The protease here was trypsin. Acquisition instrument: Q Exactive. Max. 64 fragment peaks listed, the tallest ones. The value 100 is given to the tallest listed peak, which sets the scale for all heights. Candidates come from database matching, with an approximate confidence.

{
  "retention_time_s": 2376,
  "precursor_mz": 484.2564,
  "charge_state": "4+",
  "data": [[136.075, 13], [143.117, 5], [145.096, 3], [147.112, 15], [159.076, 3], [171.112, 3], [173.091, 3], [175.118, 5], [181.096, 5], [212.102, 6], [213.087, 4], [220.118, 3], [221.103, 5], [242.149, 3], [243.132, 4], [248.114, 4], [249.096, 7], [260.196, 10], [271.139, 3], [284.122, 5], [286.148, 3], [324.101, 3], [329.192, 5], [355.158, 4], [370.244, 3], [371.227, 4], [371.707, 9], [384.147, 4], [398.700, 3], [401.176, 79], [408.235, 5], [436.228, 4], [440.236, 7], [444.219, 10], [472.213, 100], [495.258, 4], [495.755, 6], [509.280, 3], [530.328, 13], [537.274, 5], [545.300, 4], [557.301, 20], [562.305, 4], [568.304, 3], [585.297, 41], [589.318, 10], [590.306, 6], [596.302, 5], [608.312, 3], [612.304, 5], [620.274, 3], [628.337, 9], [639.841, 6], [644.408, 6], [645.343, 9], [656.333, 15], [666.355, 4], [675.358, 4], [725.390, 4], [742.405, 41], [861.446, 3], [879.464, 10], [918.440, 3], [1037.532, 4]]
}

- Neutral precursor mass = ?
  Neutral mass: 1932.996 Da; formula: (m/z − 1.00728) × 4.

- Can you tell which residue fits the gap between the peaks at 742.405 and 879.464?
  The gap equals 137.059 and corresponds to histidine (H), which has a residue mass of 137.059.

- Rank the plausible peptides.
  REDAIATGLQHPDAAQLK
Posterior probability: 99%

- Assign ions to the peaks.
  y1 147.11
y2 260.20
y5 530.33
y7 742.41
y7++ 371.71
y8 879.46
y8++ 440.24
y11++ 589.32
y12++ 639.84
y13++ 675.36
b2 286.15
b3 401.18
b4 472.21
b5 585.30
b6 656.33
y3-H2O 370.24
y3-NH3 371.23
y8-H2O 861.45
y9-H2O++ 495.26
y9-NH3++ 495.76
y13-H2O++ 666.36
b3-NH3 384.15
b8-H2O++ 398.70
b10-H2O 1037.53
a4 444.22
a5 557.30
a6 628.34
precursor+++ 645.34
int(GL-CO) 143.12
int(AT-CO) 145.10
int(TG) 159.08
int(GL) 171.11
int(AT) 173.09
int(PD) 213.09
int(LQ) 242.15
int(AAQ) 271.14
int(PDA) 284.12
int(PDAA) 355.16
int(GLQH) 436.23
int(PDAAQL) 596.30